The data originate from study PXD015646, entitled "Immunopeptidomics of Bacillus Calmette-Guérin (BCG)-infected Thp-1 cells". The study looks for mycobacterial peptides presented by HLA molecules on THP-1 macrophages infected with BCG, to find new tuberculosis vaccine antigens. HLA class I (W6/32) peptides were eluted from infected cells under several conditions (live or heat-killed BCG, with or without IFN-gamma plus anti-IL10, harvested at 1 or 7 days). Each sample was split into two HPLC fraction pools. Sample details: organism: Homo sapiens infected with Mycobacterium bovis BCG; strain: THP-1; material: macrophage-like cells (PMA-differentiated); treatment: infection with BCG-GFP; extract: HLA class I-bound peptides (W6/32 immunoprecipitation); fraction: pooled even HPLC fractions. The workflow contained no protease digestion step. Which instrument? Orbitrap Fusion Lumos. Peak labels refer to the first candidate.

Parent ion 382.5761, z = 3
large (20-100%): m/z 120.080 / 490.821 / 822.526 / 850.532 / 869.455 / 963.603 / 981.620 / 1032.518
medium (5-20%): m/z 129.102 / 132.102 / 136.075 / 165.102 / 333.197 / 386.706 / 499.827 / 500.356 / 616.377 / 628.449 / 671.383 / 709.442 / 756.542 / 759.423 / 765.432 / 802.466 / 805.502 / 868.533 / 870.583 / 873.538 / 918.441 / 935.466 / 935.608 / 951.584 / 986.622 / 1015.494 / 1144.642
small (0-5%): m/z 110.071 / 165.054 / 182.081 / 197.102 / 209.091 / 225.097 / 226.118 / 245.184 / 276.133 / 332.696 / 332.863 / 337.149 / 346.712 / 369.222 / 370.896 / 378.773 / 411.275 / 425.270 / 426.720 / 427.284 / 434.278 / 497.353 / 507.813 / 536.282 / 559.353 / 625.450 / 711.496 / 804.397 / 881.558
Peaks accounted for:
mz,ion
132.102,y1
245.184,y2
500.356,y4
628.449,y5
756.542,y6
378.773,y6^2
870.583,y7
499.827,y8^2
276.133,b2
802.466,b6
507.813,b8^2
427.284,y7-17^2
981.620,y8-17
497.353,internal KRVL
120.080,imm F
Candidate: FQNKKRVLL
Confidence: very high, 99%
Other contenders: none found
Modifications: none
Formula: C53H92N16O12
Calculated mass: 1144.7081 Da
Share of listed intensity explained: 34%
Source protein: Small ribosomal subunit protein uS17 (RPS11, P62280)
Residues: 17-25
Residues the ladder does not order: none